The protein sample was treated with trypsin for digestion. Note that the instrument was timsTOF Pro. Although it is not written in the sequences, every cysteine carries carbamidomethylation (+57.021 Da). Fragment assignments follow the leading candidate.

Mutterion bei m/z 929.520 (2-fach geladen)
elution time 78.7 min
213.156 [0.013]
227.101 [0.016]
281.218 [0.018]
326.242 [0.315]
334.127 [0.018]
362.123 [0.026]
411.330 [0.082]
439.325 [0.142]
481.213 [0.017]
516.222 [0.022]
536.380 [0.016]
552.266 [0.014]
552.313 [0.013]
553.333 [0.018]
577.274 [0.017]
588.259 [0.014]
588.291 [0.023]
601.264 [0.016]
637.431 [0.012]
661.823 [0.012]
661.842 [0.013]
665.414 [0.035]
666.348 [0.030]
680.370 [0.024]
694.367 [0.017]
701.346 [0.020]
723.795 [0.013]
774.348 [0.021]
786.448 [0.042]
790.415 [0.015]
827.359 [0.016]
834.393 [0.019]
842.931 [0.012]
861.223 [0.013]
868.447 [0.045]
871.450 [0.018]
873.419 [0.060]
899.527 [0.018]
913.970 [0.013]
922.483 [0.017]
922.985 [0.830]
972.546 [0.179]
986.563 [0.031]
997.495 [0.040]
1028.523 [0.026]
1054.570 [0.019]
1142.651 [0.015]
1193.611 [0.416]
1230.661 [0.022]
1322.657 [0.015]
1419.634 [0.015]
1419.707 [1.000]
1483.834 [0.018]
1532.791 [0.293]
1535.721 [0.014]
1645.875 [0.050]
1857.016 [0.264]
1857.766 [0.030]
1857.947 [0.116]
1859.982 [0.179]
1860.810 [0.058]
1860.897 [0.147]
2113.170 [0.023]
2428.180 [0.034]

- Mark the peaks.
  213.156 (b(2)), 227.101 (int. PE), 326.242 (b(3)), 411.330 (a(4)), 439.325 (b(4)), 536.380 (b(5)), 552.266 (int. PEPVE), 552.313 (y(4)), 637.431 (a(6)), 665.414 (b(6)), 680.370 (y(6)), 701.346 (y(13)-H2O^2), 868.447 (y(8)), 997.495 (y(9)), 1193.611 (y(11)), 1322.657 (y(12)), 1419.707 (y(13)), 1532.791 (y(14)), 1645.875 (y(15))

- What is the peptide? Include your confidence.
  VLLLPEPVESTGATLYR
ID confidence: almost certain, 99%
Other candidates: none in contention
Likely co-fragmented peptide: LSQDGSVLASLPLNSLSR [z=2] - 588.259 (b(6)), 786.448 (y(7)), 871.450 (b(9)), 899.527 (y(8)), 986.563 (y(9))